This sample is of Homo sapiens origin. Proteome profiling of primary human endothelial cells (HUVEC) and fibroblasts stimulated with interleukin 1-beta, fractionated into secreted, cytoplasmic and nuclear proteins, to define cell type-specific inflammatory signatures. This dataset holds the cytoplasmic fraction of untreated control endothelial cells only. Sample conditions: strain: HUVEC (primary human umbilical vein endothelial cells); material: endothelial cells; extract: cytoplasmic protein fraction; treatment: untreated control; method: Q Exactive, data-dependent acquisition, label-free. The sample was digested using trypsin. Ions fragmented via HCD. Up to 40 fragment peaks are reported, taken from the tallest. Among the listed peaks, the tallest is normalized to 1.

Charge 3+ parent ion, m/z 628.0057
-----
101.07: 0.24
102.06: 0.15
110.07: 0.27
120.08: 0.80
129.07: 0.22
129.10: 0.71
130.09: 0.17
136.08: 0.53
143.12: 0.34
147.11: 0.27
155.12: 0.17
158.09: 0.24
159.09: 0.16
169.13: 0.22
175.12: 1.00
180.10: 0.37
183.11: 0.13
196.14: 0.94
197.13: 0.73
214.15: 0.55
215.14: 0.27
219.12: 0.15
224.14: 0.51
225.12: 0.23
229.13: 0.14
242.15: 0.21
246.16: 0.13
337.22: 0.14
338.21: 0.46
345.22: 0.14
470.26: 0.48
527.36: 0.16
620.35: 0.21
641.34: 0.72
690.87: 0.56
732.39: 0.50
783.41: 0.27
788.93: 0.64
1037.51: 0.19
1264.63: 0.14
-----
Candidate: QLLM(+15.99)VGGLDRYFQVAR 99%
Theoretical neutral mass: 1880.9931 Da | Cleavages seen: 9 of 15 | Protein's organism: Homo sapiens | Measured neutral mass: 1880.995 Da | Order not fixed by the main ion series: Q1-L2, L3-M4, G6-D9, F12-Q13
Identified fragments: 101.07 a1, 120.08 imm F, 136.08 imm Y, 158.09 y1-NH3, 175.12 y1, 214.15 a2, 224.14 b2-H2O, 225.12 b2-NH3, 229.13 y2-NH3, 242.15 b2, 246.16 y2, 337.22 b3-H2O, 338.21 b3-NH3, 345.22 y3, 470.26 y7^2, 620.35 y5, 641.34 y11^2, 690.87 y12^2, 783.41 y6, 1037.51 y8-NH3, 1264.63 y11-NH3